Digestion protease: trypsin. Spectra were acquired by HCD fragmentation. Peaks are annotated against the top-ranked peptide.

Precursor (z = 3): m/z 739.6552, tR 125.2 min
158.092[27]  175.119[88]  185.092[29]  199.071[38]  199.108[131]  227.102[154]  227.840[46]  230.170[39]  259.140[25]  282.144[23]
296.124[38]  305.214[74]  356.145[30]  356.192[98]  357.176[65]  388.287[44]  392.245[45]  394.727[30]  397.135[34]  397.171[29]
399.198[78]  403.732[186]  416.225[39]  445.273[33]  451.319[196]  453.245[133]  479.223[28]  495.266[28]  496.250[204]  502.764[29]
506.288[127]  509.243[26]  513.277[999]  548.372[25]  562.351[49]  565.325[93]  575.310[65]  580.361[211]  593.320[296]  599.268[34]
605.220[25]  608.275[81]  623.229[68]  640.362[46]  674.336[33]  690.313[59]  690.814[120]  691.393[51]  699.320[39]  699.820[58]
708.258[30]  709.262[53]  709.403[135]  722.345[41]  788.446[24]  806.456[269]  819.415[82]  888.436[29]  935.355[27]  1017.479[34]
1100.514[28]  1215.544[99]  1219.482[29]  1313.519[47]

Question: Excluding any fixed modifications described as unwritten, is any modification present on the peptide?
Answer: Yes. On the peptide: a TMTpro tag on the N-terminus, phosphorylation on S6, phosphorylation on T8 and a TMTpro tag on K13.

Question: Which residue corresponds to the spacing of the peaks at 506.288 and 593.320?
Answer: Spacing 87.032 -> serine (S), residue mass 87.032.

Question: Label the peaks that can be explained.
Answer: {"y1": 451.319, "y2": 580.361, "y3": 709.403, "y4": 806.456, "y4++": 403.732, "b1": 392.245, "b2": 506.288, "b3": 593.320, "b5": 819.415, "y2-H2O": 562.351, "y3-H2O": 691.393, "y4-H2O": 788.446, "y4-H2O++": 394.727, "y6-H3PO4++": 502.764, "b3-H2O": 575.310, "b6-H3PO4": 888.436, "b7-H3PO4": 1017.479, "b9-H3PO4": 1313.519, "a3": 565.325, "internal-PEE": 356.145, "cleaved tag": 305.214}

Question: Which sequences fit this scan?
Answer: {"(+304.21)-SNSPES(+79.97)ET(+79.97)DPEEK(+304.21)": "near certain, 99%"}

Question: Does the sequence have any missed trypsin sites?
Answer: No.